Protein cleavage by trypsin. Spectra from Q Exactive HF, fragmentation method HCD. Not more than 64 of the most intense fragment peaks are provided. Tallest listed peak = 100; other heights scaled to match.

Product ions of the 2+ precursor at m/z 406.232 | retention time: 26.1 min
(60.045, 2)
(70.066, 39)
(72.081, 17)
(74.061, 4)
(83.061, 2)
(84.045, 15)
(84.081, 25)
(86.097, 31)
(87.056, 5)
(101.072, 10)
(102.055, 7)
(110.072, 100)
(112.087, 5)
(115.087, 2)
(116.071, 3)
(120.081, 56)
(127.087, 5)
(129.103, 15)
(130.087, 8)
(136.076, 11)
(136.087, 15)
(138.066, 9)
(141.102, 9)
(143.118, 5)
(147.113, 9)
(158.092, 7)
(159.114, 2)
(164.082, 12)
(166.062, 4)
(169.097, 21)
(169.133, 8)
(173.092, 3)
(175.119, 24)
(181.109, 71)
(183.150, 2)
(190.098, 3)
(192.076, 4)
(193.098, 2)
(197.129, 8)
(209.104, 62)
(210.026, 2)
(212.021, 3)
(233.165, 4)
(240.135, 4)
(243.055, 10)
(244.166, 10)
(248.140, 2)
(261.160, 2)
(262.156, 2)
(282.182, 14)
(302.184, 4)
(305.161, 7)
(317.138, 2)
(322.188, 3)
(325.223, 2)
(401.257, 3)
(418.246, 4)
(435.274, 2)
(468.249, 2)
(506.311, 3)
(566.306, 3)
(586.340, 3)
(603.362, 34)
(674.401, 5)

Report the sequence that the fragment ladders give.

At charge 2+, a precursor m/z of 406.232 gives a neutral mass of 810.449 Da.

y ions read from the C-terminal end; the starting point is water plus a proton (19.018):
y1 175.119: +156.101 = R
y2 322.188: +147.069 = F
y3 435.274: +113.086 = L/I
y4 506.311: +71.037 = A
y5 603.362: +97.051 = P
y6 674.401: +71.039 = A
The whole peptide (MH+) lies 137.06 above the last y ion, matching H

We match the spectrum to HAPALFR, calculated mass 810.450 Da. The steps do not tell L from I, so the letters chosen there are not shown by the ladders.

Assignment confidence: 0.99
Labelled peaks: 70.066 -> Imm-P, 86.097 -> Imm-L/I, 110.072 -> Imm-H, 112.087 -> Imm-R-NH3, 120.081 -> Imm-F, 141.102 -> int(AP-CO), 158.092 -> y1-NH3, 169.097 -> int(AP), 175.119 -> y1, 181.109 -> a2, 209.104 -> b2, 233.165 -> int(LF-CO), 240.135 -> int(APA), 261.160 -> int(LF), 282.182 -> int(PAL), 302.184 -> y5++, 305.161 -> y2-NH3, 322.188 -> y2, 418.246 -> y3-NH3, 435.274 -> y3, 506.311 -> y4, 586.340 -> y5-NH3, 603.362 -> y5, 674.401 -> y6